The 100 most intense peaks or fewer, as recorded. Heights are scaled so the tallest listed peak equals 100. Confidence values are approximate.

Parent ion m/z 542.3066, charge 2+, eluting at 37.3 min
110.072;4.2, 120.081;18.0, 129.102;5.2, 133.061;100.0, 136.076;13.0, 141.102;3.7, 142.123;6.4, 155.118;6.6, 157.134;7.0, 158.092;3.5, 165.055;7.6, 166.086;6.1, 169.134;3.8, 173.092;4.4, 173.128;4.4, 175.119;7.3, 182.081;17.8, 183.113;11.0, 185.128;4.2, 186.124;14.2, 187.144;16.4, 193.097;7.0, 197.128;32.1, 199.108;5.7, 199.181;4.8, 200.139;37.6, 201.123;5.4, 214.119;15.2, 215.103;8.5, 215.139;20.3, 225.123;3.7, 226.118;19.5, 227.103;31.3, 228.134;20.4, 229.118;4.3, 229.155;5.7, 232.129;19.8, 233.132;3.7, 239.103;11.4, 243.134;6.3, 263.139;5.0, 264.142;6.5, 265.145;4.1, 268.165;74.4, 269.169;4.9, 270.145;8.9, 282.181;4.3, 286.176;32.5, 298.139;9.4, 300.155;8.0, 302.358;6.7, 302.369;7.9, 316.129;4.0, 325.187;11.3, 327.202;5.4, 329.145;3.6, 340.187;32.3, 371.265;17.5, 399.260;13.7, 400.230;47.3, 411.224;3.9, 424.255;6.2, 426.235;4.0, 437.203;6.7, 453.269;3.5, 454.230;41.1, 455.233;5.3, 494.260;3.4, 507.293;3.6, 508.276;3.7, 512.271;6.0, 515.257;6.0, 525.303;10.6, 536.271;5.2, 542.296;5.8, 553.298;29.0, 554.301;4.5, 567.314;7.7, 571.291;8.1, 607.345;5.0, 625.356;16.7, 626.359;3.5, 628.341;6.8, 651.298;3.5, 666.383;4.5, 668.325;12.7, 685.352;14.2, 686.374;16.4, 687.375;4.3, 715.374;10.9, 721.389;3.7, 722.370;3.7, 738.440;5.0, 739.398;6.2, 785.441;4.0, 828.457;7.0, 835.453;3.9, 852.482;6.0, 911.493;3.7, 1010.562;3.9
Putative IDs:
1. ITALPELNVN, 99%
Formula: C48H82N12O16 | Explained intensity: 49% | Cleavages seen: 7 of 9 | Species: Legionella pneumophila | Observed mass: 1082.599 Da | Peptide ends: one end was not made by the enzyme | Order not fixed by the main ion series: I1-T2, P5-E6
Fragment assignments: 133.061 (y1); 268.165 (b3-H2O); 454.230 (internal PELN); 286.176 (b3); 340.187 (internal LPE); 197.128 (b2-H2O); 553.298 (internal PELNV); 215.139 (b2); 232.129 (y2); 371.265 (a4); 625.356 (b6); 187.144 (a2); 214.119 (y2-H2O); 685.352 (y6); 399.260 (b4); 668.325 (y6-NH3); 215.103 (y2-NH3); 852.482 (b8); 327.202 (internal LNV); 455.233 (internal PELN 13C); 607.345 (b6-H2O); 738.440 (b7); 269.169 (b3-H2O 13C); 554.301 (internal PELNV 13C); 282.181 (internal ALP); 411.224 (internal ALPE); 835.453 (b8-NH3); 233.132 (y2 13C); 329.145 (y3-NH3); 626.359 (b6 13C); 453.269 (internal LPEL)

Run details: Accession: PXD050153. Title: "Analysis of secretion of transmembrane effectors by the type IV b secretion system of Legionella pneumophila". The sample was obtained from Legionella pneumophila. Proteins were cut into peptides with trypsin. Data were collected with HCD fragmentation on Q Exactive.